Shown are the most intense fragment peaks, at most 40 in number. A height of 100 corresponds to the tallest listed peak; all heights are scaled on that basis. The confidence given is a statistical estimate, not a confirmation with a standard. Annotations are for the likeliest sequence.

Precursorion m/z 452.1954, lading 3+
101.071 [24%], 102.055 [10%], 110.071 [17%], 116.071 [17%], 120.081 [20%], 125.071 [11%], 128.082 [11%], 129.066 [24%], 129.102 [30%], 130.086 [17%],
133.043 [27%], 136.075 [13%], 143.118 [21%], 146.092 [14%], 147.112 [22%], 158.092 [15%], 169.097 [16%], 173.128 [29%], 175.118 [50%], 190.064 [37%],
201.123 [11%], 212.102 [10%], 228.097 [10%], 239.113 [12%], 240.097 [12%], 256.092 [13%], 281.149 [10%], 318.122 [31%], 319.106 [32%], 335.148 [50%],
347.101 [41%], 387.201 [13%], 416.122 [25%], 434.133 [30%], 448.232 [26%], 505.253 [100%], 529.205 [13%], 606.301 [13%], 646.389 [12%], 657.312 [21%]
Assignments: 175.118 is y1, 335.148 is y2, 448.232 is y3, 505.253 is y4, 606.301 is y5, 347.101 is b2, 434.133 is b3, 158.092 is y1-NH3, 318.122 is y2-NH3, 416.122 is b3-H2O, 529.205 is b4-H2O, 190.064 is a1, 319.106 is a2, 173.128 is internal SL-CO, 201.123 is internal SL, 102.055 is immonium E, 133.043 is immonium C(cam)
Best hit: [Carbamidomethyl]-C[Carbamidomethyl]ESLDSTGLC[Carbamidomethyl]R
Est. probability: 85%
Alternatives: anything else, probability 15%
PTMs: carbamidomethylation on the N-terminus, carbamidomethylation on C1 and carbamidomethylation on C10; Molecular formula: C51H87N17O22S2; Precursor error: -0.7 ppm; Share of listed intensity explained: 59%; Backbone bonds with an ion: 7 of 10; Residues whose order the peaks leave open: C1-E2, L4-S6

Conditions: The sample analysed here came from Rattus norvegicus. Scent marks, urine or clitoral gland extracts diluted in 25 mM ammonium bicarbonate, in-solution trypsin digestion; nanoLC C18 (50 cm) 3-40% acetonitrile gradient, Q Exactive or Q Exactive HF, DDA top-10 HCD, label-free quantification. Experimental condition: method: nanoLC-MS/MS, data-dependent acquisition, label-free. Enzyme used for proteolysis: trypsin.